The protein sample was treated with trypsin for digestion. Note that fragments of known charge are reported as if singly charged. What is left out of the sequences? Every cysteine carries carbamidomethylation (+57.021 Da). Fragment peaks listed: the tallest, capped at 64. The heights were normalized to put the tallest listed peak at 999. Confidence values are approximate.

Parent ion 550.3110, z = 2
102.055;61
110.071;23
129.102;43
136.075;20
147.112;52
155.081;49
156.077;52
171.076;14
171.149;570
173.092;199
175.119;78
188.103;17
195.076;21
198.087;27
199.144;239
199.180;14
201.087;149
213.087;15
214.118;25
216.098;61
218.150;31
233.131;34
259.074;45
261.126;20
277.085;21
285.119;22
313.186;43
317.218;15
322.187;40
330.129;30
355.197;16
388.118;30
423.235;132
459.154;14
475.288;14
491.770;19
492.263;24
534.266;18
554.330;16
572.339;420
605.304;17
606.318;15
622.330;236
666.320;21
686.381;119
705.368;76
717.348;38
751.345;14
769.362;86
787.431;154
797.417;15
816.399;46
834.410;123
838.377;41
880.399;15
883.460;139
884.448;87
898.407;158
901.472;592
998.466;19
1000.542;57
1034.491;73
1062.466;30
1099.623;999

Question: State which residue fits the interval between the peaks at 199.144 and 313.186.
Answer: The gap amounts to 114.042; the matching residue is asparagine (N) at residue mass 114.043.

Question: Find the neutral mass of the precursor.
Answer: Computed: 1098.607 Da. Method: (m/z − 1.00728) × 2.

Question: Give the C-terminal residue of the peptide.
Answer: It is lysine (K).

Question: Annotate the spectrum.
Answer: {"129.10": "y1-H2O", "147.11": "y1", "155.08": "internal-PG", "171.15": "a2", "188.10": "internal-NT-CO", "198.09": "internal-NT-H2O", "199.14": "b2", "214.12": "internal-VN", "216.10": "internal-NT", "218.15": "y2", "313.19": "b3", "317.22": "y3", "355.20": "internal-PGTV", "475.29": "y5", "491.77": "y10-H2O²⁺", "492.26": "y10-NH3²⁺", "554.33": "y6-H2O", "572.34": "y6", "686.38": "y7", "787.43": "y8", "883.46": "y9-H2O", "884.45": "y9-NH3", "901.47": "y9", "1000.54": "y10"}

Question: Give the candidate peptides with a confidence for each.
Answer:
1) VVNTNPGTVAK: confident, 99%

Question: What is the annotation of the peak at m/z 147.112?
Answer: Ion y1 is the peak at m/z 147.112: the last residue (K), charge 1+.

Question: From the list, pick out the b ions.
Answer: b2 and b3.

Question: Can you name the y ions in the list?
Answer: y1, y2, y3, y5, y6, y7, y8, y9 and y10.

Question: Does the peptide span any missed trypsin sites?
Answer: None.